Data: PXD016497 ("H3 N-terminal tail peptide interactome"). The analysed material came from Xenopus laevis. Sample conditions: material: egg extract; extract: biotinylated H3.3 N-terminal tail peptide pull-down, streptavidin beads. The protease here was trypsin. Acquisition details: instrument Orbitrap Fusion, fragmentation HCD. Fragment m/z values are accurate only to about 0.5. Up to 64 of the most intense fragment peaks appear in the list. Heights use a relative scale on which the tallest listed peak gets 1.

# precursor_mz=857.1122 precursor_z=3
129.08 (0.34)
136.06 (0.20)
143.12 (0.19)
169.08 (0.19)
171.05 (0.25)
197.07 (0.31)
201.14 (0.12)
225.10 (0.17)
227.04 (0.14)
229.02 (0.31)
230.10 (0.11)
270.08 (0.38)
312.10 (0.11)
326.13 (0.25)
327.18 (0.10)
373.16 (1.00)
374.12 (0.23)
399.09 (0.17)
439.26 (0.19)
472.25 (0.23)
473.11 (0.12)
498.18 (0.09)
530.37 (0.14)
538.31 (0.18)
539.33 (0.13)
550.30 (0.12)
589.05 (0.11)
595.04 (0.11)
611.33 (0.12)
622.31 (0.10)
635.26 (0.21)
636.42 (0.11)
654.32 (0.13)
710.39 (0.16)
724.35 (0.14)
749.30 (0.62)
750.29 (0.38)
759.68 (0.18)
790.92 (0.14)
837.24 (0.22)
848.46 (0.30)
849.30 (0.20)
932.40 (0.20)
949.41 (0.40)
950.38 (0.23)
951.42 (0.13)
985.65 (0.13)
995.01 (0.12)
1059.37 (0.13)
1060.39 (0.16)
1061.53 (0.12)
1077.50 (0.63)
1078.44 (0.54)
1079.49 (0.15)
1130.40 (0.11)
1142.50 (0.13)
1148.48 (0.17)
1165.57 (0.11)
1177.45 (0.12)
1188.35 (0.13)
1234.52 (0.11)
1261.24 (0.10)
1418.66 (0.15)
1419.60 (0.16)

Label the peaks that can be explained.
373.16 -> y3+ | 472.25 -> y4+ | 635.26 -> y5+ | 749.30 -> y6+ | 848.46 -> y7+ | 949.41 -> y8+ | 1077.50 -> y9+ | 589.05 -> y10++ | 759.68 -> y14++ | 171.05 -> b2+ | 270.08 -> b3+ | 399.09 -> b4+ | 724.35 -> b7+ | 1165.57 -> b11+ | 932.40 -> y8-NH3+ | 1148.48 -> b11-NH3+ | 143.12 -> a2+ | 136.06 -> imm. Y | 374.12 -> y3+ 13C | 636.42 -> y5+ 13C | 750.29 -> y6+ 13C | 849.30 -> y7+ 13C | 950.38 -> y8+ 13C | 1078.44 -> y9+ 13C

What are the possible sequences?
GIVEPVEIVDNGNGVQTVNYVPTR 95%

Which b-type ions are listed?
b2, b3, b4, b7 and b11.

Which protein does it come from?
Filamin-A isoform X1 (LOC108699999, A0A8J1LP05), residues 1491 to 1514 (not unique: other genes encoding it, 1).

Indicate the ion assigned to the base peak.
The ion at m/z 373.16 is y3+, corresponding to the last 3 residues (PTR), charge 1+.